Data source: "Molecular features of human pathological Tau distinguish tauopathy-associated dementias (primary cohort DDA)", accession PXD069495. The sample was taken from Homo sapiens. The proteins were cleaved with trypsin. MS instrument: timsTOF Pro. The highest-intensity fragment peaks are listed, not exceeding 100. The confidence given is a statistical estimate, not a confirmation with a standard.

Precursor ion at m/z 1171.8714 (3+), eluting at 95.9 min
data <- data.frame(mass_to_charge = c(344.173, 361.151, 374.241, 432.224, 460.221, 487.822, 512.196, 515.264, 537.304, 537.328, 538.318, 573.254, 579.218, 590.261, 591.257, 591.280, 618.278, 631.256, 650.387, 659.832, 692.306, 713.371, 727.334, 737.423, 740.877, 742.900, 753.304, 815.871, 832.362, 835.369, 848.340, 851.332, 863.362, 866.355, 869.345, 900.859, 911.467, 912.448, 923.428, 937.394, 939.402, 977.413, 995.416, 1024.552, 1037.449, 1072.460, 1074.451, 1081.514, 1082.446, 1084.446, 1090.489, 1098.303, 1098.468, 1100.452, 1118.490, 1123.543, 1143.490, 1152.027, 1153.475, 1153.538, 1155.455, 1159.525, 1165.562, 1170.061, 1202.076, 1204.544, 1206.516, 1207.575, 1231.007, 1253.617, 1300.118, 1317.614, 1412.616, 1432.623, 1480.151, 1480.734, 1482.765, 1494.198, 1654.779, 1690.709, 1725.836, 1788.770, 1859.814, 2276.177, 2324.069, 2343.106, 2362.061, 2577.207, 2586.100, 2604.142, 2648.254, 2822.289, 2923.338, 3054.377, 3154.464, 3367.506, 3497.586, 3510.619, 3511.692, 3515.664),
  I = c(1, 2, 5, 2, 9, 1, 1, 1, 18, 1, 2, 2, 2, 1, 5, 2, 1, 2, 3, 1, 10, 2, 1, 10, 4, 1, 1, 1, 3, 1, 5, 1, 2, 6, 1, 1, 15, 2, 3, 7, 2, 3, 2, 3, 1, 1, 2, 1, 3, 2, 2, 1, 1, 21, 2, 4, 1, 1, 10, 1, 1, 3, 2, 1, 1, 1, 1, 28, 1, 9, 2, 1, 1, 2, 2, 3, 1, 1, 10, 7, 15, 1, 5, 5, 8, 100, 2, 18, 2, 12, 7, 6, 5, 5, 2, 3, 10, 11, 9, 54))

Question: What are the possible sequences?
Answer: SSWVMTC[Propionamide]AYAPSGNYVAC[Propionamide]GGLDNIC[Propionamide]SIYNLK
How sure: firm

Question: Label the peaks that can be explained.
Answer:
361.151	b3
374.241	y3
432.224	a4
460.221	b4
537.304	y4
573.254	b5-H2O
591.257	b5
650.387	y5
692.306	b6
737.423	y6
740.877	y13++
848.340	b7-H2O
866.355	b7
911.467	y7
937.394	b8
1024.552	y8
1072.460	a9
1082.446	b9-H2O
1100.452	b9
1123.543	y20++
1153.475	b10-H2O
1207.575	y22++
1253.617	y10
1412.616	b13
1480.734	y13
1654.779	y14
1725.836	y15
1788.770	b16
1859.814	b17
2343.106	y21
2577.207	y23
2586.100	b24-NH3
2648.254	y24
2822.289	y25
2923.338	y26
3054.377	y27
3367.506	b30

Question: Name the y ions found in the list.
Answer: y3, y4, y5, y6, y7, y8, y10, y13, y14, y15, y20, y21, y22, y23, y24, y25, y26 and y27.

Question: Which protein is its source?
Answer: Guanine nucleotide-binding protein subunit beta-4 (GNB4, Q9HAV0), residues 97 to 127; number of other genes with the same peptide: 1.